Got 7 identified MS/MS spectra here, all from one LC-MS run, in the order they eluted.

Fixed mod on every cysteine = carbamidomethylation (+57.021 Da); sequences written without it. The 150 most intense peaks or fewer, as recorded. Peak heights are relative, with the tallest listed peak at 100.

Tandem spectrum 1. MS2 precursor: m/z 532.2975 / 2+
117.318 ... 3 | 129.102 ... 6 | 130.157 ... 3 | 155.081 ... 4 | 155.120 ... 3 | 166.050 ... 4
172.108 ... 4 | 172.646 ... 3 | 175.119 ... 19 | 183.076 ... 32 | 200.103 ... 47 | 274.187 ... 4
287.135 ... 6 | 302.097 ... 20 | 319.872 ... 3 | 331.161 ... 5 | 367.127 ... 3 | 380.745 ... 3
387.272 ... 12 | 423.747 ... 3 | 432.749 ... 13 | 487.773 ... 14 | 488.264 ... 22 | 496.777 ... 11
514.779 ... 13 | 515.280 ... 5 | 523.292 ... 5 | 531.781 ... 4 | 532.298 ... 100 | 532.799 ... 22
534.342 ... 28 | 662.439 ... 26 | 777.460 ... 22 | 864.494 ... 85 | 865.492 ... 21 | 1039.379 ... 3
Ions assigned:
532.30  precursor^2
864.49  y7
200.10  b2
183.08  b2-NH3
534.34  y4
662.44  y5
532.80  precursor^2 isotope
777.46  y6
488.26  y8-NH3^2
865.49  y7 isotope
175.12  y1
487.77  y8-H2O^2
432.75  y7^2
387.27  y3
496.78  y8^2
287.14  b3
523.29  precursor-H2O^2
331.16  int. SDK
172.11  a2
274.19  y2
423.75  y7-H2O^2
Putative IDs:
1) AQSDKFIVR (very strong, 99%)
Matched intensity: 86% | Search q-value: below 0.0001 | Species: Liquorilactobacillus hordei | Precursor neutral mass: 1062.580 Da

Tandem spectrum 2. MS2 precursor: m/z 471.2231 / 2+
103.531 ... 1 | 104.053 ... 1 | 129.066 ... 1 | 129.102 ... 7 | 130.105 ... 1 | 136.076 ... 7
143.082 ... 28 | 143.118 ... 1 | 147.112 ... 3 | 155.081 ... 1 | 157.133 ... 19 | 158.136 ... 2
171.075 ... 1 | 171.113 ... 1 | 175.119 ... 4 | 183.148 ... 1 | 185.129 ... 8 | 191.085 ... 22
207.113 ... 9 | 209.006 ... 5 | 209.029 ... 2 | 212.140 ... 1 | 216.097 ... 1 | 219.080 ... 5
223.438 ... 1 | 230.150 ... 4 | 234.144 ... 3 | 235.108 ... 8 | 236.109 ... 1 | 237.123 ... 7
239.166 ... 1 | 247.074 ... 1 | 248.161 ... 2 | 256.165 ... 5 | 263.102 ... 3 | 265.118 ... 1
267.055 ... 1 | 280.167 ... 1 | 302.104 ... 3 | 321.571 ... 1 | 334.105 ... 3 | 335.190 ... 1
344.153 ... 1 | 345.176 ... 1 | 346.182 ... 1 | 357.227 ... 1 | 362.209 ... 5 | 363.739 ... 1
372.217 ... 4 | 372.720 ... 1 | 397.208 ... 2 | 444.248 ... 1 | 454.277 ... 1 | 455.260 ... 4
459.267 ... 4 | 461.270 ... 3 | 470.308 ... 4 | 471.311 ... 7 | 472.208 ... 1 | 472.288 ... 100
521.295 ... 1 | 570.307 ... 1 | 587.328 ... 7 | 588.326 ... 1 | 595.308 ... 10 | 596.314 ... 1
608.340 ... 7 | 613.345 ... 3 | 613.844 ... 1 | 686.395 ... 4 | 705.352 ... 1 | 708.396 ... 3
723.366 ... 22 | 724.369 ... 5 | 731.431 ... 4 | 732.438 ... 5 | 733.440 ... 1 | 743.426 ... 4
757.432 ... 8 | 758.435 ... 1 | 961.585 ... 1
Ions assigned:
723.37  y6
191.09  a2
129.10  y1-H2O
608.34  y5
219.08  b2
362.21  y3
724.37  y6 isotope
230.15  y2-H2O
461.27  y4
147.11  y1
334.11  b3
248.16  y2
705.35  y6-H2O
130.11  y1-H2O isotope
345.18  y3-NH3
104.05  imm. M
444.25  y4-NH3
Putative IDs:
1) SMDFVNTK (very strong, 99%)
Matched intensity: 23% | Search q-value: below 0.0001 | Precursor neutral mass: 940.432 Da

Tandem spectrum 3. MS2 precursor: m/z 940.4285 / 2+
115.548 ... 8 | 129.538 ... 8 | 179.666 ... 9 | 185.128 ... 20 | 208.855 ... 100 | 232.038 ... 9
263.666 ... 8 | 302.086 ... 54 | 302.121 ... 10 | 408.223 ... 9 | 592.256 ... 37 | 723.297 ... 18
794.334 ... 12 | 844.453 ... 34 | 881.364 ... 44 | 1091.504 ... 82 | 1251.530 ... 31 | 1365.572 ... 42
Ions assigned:
1091.50  y10
881.36  y8
1365.57  y12
592.26  y5
1251.53  y11
185.13  b2
723.30  y6
794.33  y7
Putative IDs:
1) IAATSANCPISAMSNDEK (strong, 90%)
Matched intensity: 53% | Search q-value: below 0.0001 | Species: Liquorilactobacillus hordei | Precursor neutral mass: 1878.842 Da

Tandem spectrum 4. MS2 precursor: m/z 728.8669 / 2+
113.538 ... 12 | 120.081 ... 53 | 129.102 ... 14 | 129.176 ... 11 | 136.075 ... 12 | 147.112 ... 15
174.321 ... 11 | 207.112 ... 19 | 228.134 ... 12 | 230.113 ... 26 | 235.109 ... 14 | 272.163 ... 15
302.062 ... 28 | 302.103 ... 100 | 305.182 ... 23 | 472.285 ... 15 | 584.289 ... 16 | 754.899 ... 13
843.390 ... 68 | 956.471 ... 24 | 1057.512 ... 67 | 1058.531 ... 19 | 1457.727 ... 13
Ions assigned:
843.39  y7
1057.51  y9
120.08  imm. F
230.11  int. TQ
956.47  y8
305.18  y3
207.11  int. FS-CO
584.29  y10-H2O^2
147.11  y1
272.16  b3
235.11  int. FS
129.10  y1-H2O
Putative IDs:
1) LGTQTIEDFFSAK (very strong, 99%)
Matched intensity: 59% | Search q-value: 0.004 | Species: Liquorilactobacillus hordei | Precursor neutral mass: 1455.719 Da

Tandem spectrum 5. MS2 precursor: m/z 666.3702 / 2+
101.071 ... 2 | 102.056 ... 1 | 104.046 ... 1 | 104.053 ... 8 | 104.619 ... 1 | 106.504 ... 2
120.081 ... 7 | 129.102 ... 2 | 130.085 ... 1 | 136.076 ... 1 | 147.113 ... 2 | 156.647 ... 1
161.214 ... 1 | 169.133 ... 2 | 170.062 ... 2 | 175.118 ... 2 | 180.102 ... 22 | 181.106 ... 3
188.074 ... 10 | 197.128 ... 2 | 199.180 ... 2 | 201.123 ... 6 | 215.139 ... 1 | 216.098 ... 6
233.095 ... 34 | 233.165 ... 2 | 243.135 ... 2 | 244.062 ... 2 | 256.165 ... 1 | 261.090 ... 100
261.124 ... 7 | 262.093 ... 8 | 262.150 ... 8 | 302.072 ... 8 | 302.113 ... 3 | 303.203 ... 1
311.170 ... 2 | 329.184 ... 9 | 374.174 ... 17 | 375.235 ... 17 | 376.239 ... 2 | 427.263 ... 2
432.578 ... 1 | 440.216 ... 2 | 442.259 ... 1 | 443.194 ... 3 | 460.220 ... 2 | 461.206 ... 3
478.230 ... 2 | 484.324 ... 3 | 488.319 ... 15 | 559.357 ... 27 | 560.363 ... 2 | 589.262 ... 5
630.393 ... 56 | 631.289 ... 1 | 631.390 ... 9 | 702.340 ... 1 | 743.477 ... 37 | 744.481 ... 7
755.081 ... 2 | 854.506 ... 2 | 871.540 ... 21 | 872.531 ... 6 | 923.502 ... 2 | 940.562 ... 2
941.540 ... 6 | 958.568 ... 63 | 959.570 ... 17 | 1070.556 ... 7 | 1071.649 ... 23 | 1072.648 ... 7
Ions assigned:
261.09  b2
958.57  y9
630.39  y6
743.48  y7
233.10  a2
559.36  y5
1071.65  y10
871.54  y8
374.17  b3
375.24  y3
959.57  y9 isotope
488.32  y4
329.18  int. ISQ
104.05  imm. M
262.15  y2
262.09  b2 isotope
1072.65  y10 isotope
744.48  y7 isotope
201.12  int. IS
216.10  int. SQ
941.54  y9-NH3
589.26  b5
461.21  b4
443.19  b4-H2O
560.36  y5 isotope
854.51  y8-NH3
376.24  y3 isotope
427.26  y8-H2O^2
311.17  int. ISQ-H2O
101.07  imm. Q
940.56  y9-H2O
175.12  y1
243.14  int. EI
256.17  int. LAA
215.14  int. EI-CO
102.06  imm. E
Putative IDs:
1) MEISQLAAIISR (very strong, 99%)
Matched intensity: 81% | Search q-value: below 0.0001 | Species: Liquorilactobacillus hordei | Precursor neutral mass: 1330.726 Da

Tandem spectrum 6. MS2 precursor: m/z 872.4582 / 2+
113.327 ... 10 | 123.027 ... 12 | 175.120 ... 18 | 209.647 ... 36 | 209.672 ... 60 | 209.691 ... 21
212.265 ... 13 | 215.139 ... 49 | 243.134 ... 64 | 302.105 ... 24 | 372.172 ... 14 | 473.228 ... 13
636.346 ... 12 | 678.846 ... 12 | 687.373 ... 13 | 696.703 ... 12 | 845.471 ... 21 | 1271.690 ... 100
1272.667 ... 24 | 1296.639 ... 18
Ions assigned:
1271.69  y11
243.13  b2
215.14  a2
845.47  y7
175.12  y1
372.17  b3
473.23  b4
636.35  y11^2
Putative IDs:
1) IEETPDTIITLIDDR (strong, 90%)
Matched intensity: 53% | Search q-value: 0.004 | Species: Liquorilactobacillus hordei | Precursor neutral mass: 1742.902 Da

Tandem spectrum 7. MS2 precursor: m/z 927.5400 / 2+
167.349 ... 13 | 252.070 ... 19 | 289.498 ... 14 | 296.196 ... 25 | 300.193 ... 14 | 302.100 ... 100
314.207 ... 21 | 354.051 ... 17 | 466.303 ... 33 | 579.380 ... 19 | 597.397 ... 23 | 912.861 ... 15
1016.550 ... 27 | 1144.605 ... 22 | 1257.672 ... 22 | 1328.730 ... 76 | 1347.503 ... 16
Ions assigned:
1328.73  y12
1016.55  y9
296.20  b3-H2O
597.40  b6
1144.61  y10
1257.67  y11
314.21  b3
579.38  b6-H2O
300.19  int. SIV
Putative IDs:
1) ILSIVALQDTINNAQLK (strong, 90%)
Matched intensity: 52% | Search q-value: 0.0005 | Species: Liquorilactobacillus hordei | Precursor neutral mass: 1853.065 Da

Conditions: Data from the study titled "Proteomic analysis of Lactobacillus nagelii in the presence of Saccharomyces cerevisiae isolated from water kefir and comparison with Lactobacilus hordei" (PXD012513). Label-free proteomics of water kefir lactic acid bacteria (Lactobacillus nagelii and Lactobacillus hordei) grown alone or in co-culture with Saccharomyces cerevisiae, to predict metabolic exchange between bacteria and yeast. Cultures were grown in water kefir medium for 10 h in triplicate; this dataset holds a single-culture L. hordei run. Sample conditions: organism: Liquorilactobacillus hordei; strain: TMW 1.1822; material: whole culture cells; treatment: none (single culture); time: 10 hour; medium: water kefir medium. Peptides were produced with trypsin as the protease. Acquisition: HCD on Q Exactive HF.